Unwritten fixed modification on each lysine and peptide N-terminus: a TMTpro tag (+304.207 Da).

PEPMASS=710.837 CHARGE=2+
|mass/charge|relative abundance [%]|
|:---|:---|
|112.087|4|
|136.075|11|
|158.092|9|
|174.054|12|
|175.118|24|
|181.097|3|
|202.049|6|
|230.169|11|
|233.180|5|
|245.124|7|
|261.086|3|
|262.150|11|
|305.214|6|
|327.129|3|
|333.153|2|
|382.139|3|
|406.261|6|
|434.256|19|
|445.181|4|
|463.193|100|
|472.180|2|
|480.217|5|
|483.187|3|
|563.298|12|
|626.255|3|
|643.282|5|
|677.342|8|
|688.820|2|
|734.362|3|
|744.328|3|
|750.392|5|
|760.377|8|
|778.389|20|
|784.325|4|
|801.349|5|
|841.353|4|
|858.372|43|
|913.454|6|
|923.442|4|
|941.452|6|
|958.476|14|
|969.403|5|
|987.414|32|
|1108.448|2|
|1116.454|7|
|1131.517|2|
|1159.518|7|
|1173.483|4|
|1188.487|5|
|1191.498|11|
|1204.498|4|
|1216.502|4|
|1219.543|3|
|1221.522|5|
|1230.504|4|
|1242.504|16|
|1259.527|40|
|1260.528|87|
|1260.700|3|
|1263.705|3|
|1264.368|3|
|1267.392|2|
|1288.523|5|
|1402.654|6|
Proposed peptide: EEGGTYW(+31.99)SR (confidence 90%)
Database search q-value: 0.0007
Protein's organism: Mus musculus
Precursor neutral mass: 1419.659 Da
Residues the ladder does not order: none
Annotated peaks: 175.12 (y1), 262.15 (y2), 480.22 (y3), 643.28 (y4), 744.33 (y5), 801.35 (y6), 858.37 (y7), 987.41 (y8), 434.26 (b1), 563.30 (b2), 677.34 (b4), 778.39 (b5), 941.45 (b6), 1159.52 (b7), 158.09 (y1-NH3), 245.12 (y2-NH3), 463.19 (y3-NH3), 626.26 (y4-NH3), 784.33 (y6-NH3), 841.35 (y7-NH3), 969.40 (y8-H2O), 760.38 (b5-H2O), 923.44 (b6-H2O), 406.26 (a1), 750.39 (a5), 913.45 (a6), 1131.52 (a7), 382.14 (internal YW(+31.99)), 483.19 (internal TYW(+31.99)), 112.09 (immonium R-NH3), 136.08 (immonium Y), 305.21 (tag ion)

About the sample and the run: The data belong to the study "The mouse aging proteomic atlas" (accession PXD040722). Material from Mus musculus was analysed. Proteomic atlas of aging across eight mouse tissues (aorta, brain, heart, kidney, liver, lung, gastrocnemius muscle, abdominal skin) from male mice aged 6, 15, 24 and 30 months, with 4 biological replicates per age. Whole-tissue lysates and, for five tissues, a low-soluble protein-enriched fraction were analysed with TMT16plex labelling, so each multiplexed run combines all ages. The sample: strain: C57BL/6J; genotype: wild type; mixed in run: ages 6, 15, 24 and 30 months. Digestion enzyme: trypsin. The instrument was Orbitrap Fusion Lumos.